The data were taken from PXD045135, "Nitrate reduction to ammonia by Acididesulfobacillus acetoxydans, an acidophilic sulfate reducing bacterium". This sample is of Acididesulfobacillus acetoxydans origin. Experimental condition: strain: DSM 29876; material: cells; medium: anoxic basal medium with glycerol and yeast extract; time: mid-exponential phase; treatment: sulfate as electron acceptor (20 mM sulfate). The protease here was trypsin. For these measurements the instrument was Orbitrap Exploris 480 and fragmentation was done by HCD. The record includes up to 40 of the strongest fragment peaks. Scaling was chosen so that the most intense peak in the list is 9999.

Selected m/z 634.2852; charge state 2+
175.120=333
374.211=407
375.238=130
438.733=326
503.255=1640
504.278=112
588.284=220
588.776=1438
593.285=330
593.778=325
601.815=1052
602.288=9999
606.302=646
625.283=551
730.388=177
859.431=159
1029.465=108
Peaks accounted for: 175.12 [y1], 374.21 [y6++], 375.24 [y3], 438.73 [y7++], 503.26 [y8++], 504.28 [y4], 602.29 [prec-CH4SO++], 625.28 [prec-H2O++], 730.39 [y6-NH3], 859.43 [y7-NH3]
Candidate sequences:
* M(+15.99)DEESRELSR (firm, 99%)
Elemental formula: C48H82N16O22S | Calculated mass: 1266.5510 Da | Error: +3.8 ppm | Intensity explained: 77% | Backbone bonds with an ion: 6 of 9 | From protein: Sporulation stage V, protein R (DEACI_1902, A0A8S0W329) | Species: Acididesulfobacillus acetoxydans | Residues the ladder does not order: M1-D2, S5-R6, L8-S9